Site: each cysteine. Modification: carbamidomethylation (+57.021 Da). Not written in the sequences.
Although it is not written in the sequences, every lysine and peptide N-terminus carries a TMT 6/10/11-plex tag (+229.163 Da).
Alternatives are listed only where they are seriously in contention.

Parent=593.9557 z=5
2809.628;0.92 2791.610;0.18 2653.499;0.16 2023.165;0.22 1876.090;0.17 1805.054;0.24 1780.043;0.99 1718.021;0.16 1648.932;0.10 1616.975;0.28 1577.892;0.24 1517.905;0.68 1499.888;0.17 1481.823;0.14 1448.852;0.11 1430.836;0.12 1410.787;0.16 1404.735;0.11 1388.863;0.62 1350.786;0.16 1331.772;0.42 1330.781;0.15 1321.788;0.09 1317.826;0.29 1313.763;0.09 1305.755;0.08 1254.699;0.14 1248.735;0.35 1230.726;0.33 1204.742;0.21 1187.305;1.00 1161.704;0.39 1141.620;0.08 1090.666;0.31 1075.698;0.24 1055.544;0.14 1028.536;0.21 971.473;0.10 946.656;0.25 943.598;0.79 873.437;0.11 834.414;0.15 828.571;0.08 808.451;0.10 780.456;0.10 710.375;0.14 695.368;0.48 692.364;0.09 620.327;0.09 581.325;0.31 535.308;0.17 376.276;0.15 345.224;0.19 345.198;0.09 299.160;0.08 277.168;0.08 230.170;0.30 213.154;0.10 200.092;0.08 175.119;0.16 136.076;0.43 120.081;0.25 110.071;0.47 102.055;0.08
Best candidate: KLQDFASTVEALEEGKKR (0.98)
PTMs: only the fixed ones; Calculated monoisotopic mass: 2964.7419 Da; Intensity explained: 48%; Backbone bonds with an ion: 13 of 17; Observed mass: 2964.742 Da; Residues the ladder does not order: K1-Q3, G15-K17
What each peak is: 102.055: Imm-E; 120.081: Imm-F; 175.119: y1; 230.170: whole tag; 828.571: b3; 943.598: b4; 946.656: y4; 1075.698: y5; 1090.666: b5; 1161.704: b6; 1204.742: y6; 1230.726: b7-H2O; 1248.735: b7; 1317.826: y7; 1331.772: b8-H2O; 1388.863: y8; 1430.836: b9-H2O; 1448.852: b9; 1499.888: y9-H2O; 1517.905: y9; 1577.892: b10; 1616.975: y10; 1648.932: b11; 1718.021: y11; 1805.054: y12; 1876.090: y13; 2023.165: y14

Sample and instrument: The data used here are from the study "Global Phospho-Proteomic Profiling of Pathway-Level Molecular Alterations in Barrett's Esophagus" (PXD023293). Material from Homo sapiens was analysed. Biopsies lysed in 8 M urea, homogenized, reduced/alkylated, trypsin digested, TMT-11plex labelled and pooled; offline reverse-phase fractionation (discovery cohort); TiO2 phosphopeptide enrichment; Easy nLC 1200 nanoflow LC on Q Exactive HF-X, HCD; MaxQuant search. Recorded for this sample: material: esophageal biopsy; multiplexed: Barrett's esophagus, paired adjacent normal and non-Barrett's control biopsies. Digest: trypsin. The experiment used Q Exactive HF-X as its mass spectrometer. These are deconvoluted peaks, so an ion of higher charge, the precursor included, can appear at its 1+ m/z.